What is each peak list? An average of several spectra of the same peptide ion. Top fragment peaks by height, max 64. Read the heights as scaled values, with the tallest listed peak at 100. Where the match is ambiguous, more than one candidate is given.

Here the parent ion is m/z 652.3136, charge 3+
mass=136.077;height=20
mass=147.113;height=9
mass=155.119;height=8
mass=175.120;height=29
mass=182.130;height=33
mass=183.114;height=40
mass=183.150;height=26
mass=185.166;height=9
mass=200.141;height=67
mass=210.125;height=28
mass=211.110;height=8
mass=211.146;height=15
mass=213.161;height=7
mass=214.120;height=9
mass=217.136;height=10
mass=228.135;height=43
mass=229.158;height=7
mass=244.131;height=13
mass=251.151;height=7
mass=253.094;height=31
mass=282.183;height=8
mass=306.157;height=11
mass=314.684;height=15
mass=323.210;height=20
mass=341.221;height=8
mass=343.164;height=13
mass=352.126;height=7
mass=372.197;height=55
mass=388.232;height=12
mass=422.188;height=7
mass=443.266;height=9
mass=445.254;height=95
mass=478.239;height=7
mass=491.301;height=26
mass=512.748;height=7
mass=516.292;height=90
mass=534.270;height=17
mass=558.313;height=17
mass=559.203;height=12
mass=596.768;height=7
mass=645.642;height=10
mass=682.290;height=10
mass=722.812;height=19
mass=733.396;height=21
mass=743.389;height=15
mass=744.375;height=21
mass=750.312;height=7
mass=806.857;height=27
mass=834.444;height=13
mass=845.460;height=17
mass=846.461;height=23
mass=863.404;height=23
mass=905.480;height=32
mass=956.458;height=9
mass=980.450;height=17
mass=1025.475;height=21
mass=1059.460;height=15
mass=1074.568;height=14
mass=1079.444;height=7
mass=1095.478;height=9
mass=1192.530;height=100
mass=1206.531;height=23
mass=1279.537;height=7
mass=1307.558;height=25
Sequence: QVLPAHDPDCFLCAGNVR
How sure: 0.90
Other contenders: none found
Formula: C84H131N25O25S2; Monoisotopic mass: 1953.9189 Da; Matched intensity: 52%; Bonds covered: 6 of 17; Protein: Galactose-1-phosphate uridylyltransferase (galT, P09148); Organism: Escherichia coli
Peak identities:
m/z 175.120: y1
m/z 388.232: y3
m/z 445.254: y4
m/z 516.292: y5
m/z 228.135: b2
m/z 341.221: b3
m/z 210.125: b2-H2O
m/z 211.110: b2-NH3
m/z 323.210: b3-H2O
m/z 491.301: b5-H2O
m/z 314.684: b6-H2O^2
m/z 743.389: b7-H2O
m/z 744.375: b7-NH3
m/z 372.197: b7-H2O^2
m/z 956.458: b9-NH3
m/z 478.239: b9-H2O^2
m/z 1059.460: b10-NH3
m/z 1206.531: b11-NH3
m/z 200.141: a2
m/z 183.150: int(LP-CO)
m/z 185.166: int(VL-CO)
m/z 211.146: int(LP)
m/z 213.161: int(VL)
m/z 214.120: int(NV)
m/z 253.094: int(HD)
m/z 282.183: int(LPA)
m/z 306.157: int(PAH)

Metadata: Species sampled: Escherichia coli. MS2 fragmentation method: HCD.